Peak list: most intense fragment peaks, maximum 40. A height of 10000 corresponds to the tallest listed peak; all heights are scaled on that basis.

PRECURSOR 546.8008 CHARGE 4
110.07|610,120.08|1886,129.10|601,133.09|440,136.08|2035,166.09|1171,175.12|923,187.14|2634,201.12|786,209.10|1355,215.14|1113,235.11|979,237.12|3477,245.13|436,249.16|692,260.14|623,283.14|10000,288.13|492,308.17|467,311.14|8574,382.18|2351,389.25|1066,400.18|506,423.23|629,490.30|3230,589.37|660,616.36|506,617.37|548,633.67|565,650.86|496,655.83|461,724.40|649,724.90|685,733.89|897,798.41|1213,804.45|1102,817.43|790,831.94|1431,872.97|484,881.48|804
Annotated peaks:
mz,ion
175.12,y1
389.25,y3
490.30,y4
589.37,y5
650.86,y11 2+
724.40,y12 2+
831.94,y14 2+
881.48,y15 2+
633.67,y16 3+
215.14,b2
423.23,b4
733.89,b13 2+
798.41,b14 2+
872.97,y15-NH3 2+
187.14,a2
308.17,internal-AHV
110.07,immonium H
120.08,immonium F
724.90,y12 2+ 13C
Plausible peptides:
#1 TLAHVSQFSRPLEEVTTIR | 99%
Mods: none
Chemical formula: C96H158N28O30
Calculated monoisotopic mass: 2183.1699 Da
Precursor error: +1.9 ppm
Bonds covered: 11 of 18
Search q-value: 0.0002
Source protein: RNA polymerase II, fourth largest subunit (A0A0F7SU07)
Measured neutral mass: 2183.174 Da

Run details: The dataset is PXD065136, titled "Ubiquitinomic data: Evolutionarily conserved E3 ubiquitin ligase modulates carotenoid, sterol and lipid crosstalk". This one is from Phaffia rhodozyma. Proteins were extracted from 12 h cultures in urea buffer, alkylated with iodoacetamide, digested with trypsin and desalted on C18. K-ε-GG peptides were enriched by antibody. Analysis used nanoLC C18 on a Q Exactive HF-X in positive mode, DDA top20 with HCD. Sample details: strain: CBS 6938; genotype: wild type; material: cells; time: 12 h culture; extract: K-ε-GG ubiquitin remnant peptide enrichment. Digestion: trypsin. Instrument: Q Exactive HF-X (fragmentation by HCD).